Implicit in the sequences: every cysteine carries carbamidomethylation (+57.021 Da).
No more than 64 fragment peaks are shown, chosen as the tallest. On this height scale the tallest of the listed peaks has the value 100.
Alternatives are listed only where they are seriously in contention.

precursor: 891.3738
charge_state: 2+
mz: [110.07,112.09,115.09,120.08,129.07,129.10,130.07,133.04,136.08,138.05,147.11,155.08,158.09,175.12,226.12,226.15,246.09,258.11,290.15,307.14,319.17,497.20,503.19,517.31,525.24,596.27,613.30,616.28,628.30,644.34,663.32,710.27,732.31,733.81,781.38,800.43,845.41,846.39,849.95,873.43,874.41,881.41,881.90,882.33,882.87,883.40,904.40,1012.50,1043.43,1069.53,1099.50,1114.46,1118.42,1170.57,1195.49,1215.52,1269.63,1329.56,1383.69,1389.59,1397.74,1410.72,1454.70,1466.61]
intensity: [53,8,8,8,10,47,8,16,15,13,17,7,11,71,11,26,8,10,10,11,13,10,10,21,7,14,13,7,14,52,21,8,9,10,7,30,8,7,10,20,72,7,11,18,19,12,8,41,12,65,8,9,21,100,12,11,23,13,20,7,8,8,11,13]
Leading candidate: (ac)-CIHNTAGIYCDQCK - favoured
Precursor neutral mass: 1780.733 Da
Peaks accounted for: 110.07 is immonium H, 129.10 is y1-H2O, 133.04 is immonium C(cam), 136.08 is immonium Y, 147.11 is y1, 307.14 is y2, 710.27 is y5, 733.81 is y12²⁺, 882.87 is parent-NH3²⁺, 1043.43 is y8, 1114.46 is y9, 1215.52 is y10, 1329.56 is y11, 1466.61 is y12

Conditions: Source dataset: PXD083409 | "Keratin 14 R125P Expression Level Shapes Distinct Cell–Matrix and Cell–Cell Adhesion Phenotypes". Sample source (organism): Homo sapiens. Recorded for this sample: material: integrin adhesion complexes from keratinocytes; time: 72 h culture; extract: DTBP-crosslinked integrin adhesion complex isolation, in-gel trypsin digestion. Cleaved with trypsin. The spectra were recorded on Q Exactive HF.